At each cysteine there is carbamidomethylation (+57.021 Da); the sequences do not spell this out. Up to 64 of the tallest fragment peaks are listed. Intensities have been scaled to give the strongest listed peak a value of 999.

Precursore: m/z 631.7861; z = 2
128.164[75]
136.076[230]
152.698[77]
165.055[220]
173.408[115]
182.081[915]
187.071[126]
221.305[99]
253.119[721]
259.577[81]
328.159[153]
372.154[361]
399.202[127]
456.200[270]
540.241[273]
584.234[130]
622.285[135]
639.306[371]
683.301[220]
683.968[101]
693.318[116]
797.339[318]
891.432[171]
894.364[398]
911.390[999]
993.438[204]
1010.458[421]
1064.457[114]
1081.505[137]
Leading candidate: ADANPDVNNVAY
Probability correct: 0.99
Modifications: none; Monoisotopic mass: 1261.5575 Da; Matched intensity: 76%; Bond coverage: 8 of 11; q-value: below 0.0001; Protein match: cytochrome-c oxidase (ctaC2, A0A0D8FR91); Species: Ferrimicrobium acidiphilum; Neutral mass: 1261.558 Da; Specificity: one end was not made by the enzyme
Peak assignments: {"136.076": "Imm-Y", "182.081": "y1", "187.071": "b2", "253.119": "y2", "372.154": "b4", "399.202": "internal NNVA", "540.241": "internal PDVNN", "584.234": "b6", "683.301": "b7", "797.339": "b8", "891.432": "y8", "894.364": "b9-17", "911.390": "b9", "993.438": "b10-17", "1010.458": "b10", "1064.457": "b11-17", "1081.505": "b11"}

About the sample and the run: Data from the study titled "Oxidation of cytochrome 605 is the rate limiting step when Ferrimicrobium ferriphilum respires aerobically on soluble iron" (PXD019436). The sample was sourced from Ferrimicrobium acidiphilum DSM 19497. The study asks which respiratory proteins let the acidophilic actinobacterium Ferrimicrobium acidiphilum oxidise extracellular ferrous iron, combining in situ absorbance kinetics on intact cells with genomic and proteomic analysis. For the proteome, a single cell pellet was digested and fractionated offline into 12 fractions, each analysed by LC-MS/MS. Experimental condition: strain: DSM 19497; material: cells. The enzyme used for digestion was trypsin. How were the spectra acquired? On Orbitrap Fusion, using HCD.